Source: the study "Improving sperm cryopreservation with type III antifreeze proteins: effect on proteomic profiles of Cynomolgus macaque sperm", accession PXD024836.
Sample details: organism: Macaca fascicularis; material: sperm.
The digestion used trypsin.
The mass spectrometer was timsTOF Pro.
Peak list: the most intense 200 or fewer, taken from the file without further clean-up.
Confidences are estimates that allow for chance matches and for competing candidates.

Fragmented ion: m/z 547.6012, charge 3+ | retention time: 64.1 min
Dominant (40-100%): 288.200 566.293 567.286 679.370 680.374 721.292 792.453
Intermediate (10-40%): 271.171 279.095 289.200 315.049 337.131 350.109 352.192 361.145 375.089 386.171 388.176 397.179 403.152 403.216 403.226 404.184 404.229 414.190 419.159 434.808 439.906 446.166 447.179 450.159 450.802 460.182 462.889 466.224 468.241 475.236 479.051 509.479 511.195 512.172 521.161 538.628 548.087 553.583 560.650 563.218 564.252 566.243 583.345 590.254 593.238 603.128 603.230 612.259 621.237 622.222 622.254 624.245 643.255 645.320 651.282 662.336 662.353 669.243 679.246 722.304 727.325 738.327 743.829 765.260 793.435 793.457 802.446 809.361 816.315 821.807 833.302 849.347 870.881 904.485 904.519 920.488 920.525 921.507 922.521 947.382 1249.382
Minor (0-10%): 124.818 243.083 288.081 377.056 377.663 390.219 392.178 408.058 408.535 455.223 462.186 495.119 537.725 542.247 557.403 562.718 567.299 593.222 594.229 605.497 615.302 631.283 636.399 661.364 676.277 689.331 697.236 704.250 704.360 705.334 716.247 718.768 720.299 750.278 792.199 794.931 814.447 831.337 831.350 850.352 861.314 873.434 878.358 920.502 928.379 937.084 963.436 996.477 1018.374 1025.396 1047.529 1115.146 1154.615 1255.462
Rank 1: VEGC[Carbamidomethyl]FQQLLYDIR
ID confidence: confident
Alternatives: none close
Theoretical neutral mass: 1639.8028 Da
Error: -12.8 ppm
Share of listed intensity explained: 28%
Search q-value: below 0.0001
Neutral mass: 1639.782 Da
Residues the ladder does not order: V1-C4, I12-R13
Matched peaks:
288.200 y2
679.370 y5
680.374 y5 isotope
792.453 y6
566.293 y4
721.292 b6
793.457 y6 isotope
446.166 b4
849.347 b7
403.226 y3
271.171 y2-NH3
593.238 b5
831.337 b7-H2O
920.502 y7
392.178 internal-LYD
850.352 b7 isotope
567.299 y4 isotope
661.364 y5-H2O